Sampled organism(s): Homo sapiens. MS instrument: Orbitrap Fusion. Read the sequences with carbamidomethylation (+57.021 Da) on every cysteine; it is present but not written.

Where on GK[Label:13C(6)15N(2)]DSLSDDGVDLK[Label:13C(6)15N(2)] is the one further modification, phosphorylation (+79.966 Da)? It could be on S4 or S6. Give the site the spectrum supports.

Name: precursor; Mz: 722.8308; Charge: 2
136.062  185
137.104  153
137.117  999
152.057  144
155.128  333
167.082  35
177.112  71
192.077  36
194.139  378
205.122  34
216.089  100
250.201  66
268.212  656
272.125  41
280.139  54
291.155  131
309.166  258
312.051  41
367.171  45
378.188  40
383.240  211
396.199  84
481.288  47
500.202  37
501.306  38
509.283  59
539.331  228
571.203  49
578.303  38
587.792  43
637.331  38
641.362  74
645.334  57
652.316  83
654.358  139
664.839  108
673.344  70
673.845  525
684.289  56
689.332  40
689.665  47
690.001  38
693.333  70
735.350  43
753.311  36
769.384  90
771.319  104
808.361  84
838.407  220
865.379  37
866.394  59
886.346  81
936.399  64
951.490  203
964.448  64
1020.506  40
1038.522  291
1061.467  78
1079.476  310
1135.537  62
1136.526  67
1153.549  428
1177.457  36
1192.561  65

S6 is the modified position, so the peptide reads GK[Label:13C(6)15N(2)]DSLS[Phospho]DDGVDLK[Label:13C(6)15N(2)]. A fit to b4 at 396.199 and b5 at 509.283 is obtained with S6 and not with S4.

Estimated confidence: very strong, 99%
Explained peaks:
  137.12 y1-H2O
  155.13 y1
  177.11 b2-NH3
  194.14 b2
  250.20 y2-H2O
  268.21 y2
  272.13 int. DGV
  291.16 b3-H2O
  309.17 b3
  378.19 b4-H2O
  383.24 y3
  396.20 b4
  481.29 a5
  509.28 b5
  539.33 y5
  578.30 b6-H3PO4
  637.33 y6-NH3
  645.33 y12-H3PO4 2+
  654.36 y6
  673.85 p-H3PO4 2+
  693.33 b7-H3PO4
  769.38 y7
  808.36 b8-H3PO4
  838.41 y8-H3PO4
  865.38 b9-H3PO4
  951.49 y9-H3PO4
  964.45 b10-H3PO4
  1038.52 y10-H3PO4
  1079.48 b11-H3PO4
  1153.55 y11-H3PO4
  1177.46 b11
  1192.56 b12-H3PO4